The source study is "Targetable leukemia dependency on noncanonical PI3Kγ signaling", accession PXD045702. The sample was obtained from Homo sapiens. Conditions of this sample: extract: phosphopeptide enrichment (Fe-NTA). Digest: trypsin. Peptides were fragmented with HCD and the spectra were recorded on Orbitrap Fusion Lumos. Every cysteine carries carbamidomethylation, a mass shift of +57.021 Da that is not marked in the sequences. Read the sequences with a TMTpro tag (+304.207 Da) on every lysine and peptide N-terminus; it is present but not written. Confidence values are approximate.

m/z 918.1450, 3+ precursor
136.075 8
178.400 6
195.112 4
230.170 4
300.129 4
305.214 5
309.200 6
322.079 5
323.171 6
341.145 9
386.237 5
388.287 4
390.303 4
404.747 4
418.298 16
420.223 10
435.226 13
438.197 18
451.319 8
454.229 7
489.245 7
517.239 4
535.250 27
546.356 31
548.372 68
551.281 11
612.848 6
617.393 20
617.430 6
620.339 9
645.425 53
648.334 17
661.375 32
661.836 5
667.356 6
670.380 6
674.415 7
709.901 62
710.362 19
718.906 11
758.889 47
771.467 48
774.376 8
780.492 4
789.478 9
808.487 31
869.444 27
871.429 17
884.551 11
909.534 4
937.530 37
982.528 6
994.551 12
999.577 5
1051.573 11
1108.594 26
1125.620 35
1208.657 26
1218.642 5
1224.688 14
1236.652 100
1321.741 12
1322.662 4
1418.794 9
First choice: LQVYEGGGQPPPQDLPGS(+79.97)PK, probability 99%
PTMs: phosphorylation on S18 | Formula: C108[13C]14H193N26[15N]4O39P | Theoretical neutral mass: 2751.4130 Da | Precursor mass error: +0.1 ppm | Explained intensity: 89% | Bonds covered: 15 of 19 | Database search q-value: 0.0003 | Source protein: Kinesin-like protein KIF18B (KIF18B, Q86Y91) | Protein positions: 387-406 | Species: Homo sapiens | Observed mass: 2751.413 Da | Residues the ladder does not order: P12-D14, P16-S18
Ion assignments: 451.319 (y1) | 548.372 (y2) | 869.444 (y5) | 435.226 (y5²⁺) | 982.528 (y6) | 1322.662 (y9) | 661.836 (y9²⁺) | 710.362 (y10²⁺) | 758.889 (y11²⁺) | 418.298 (b1) | 546.356 (b2) | 645.425 (b3) | 808.487 (b4) | 937.530 (b5) | 994.551 (b6) | 1051.573 (b7) | 1108.594 (b8) | 1236.652 (b9) | 617.393 (y3-H3PO4) | 309.200 (y3-H3PO4²⁺) | 674.415 (y4-H3PO4) | 771.467 (y5-H3PO4) | 386.237 (y5-H3PO4²⁺) | 884.551 (y6-H3PO4) | 999.577 (y7-H3PO4) | 1224.688 (y9-H3PO4) | 612.848 (y9-H3PO4²⁺) | 1321.741 (y10-H3PO4) | 661.375 (y10-H3PO4²⁺) | 1418.794 (y11-H3PO4) | 709.901 (y11-H3PO4²⁺) | 871.429 (y14-NH3²⁺) | 1218.642 (b9-H2O) | 390.303 (a1) | 617.430 (a3) | 780.492 (a4) | 909.534 (a5) | 1208.657 (a9) | 195.112 (int PP) | 300.129 (int GGGQ) | 322.079 (int PGS(+79.97)) | 323.171 (int QPP) | 341.145 (int PQD) | 420.223 (int QPPP) | 438.197 (int PPQD) | 454.229 (int PQDL) | 535.250 (int PPPQD) | 551.281 (int PPQDL) | 648.334 (int PPPQDL) | 136.075 (Y immonium) | 305.214 (cleaved tag)